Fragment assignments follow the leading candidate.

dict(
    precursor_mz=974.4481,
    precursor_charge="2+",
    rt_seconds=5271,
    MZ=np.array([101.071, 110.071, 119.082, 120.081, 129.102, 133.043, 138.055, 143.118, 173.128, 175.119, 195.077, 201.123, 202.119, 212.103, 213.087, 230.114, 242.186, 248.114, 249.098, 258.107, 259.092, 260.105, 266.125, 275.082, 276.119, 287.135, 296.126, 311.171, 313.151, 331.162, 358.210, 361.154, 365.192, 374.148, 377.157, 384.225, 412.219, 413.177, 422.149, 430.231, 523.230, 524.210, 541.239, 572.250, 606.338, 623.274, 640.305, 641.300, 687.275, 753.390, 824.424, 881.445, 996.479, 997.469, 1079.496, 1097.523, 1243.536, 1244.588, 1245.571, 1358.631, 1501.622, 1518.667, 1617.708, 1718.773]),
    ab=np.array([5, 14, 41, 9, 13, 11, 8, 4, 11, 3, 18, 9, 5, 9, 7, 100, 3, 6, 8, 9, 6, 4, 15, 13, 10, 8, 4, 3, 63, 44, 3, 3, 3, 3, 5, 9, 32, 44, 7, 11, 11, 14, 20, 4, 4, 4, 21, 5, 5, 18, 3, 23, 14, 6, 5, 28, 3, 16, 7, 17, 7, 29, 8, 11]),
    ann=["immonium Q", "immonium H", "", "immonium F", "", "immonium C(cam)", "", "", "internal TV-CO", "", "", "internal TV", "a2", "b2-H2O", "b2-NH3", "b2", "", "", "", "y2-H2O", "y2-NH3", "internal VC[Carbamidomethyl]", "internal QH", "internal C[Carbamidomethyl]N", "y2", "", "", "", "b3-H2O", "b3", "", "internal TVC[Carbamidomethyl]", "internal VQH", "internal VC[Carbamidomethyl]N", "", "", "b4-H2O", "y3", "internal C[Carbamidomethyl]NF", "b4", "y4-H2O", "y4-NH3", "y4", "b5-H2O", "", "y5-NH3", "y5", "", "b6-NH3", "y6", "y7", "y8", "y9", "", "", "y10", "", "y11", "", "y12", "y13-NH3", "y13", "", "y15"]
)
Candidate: TQTVC[Carbamidomethyl]NFTDGALVQHQE (0.99)
PTMs: carbamidomethylation on C5; Calculated mass: 1946.8792 Da; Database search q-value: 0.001; Cleavage: one end was not made by the enzyme; Residues whose order the peaks leave open: T1-Q2, Q16-E17

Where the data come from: The sample material stems from Homo sapiens. Sample conditions: material: skin stratum corneum (tape strip); clinical group: actinic keratosis lesion. Protease: trypsin. The instrument in this experiment was Q Exactive; ions were fragmented by HCD.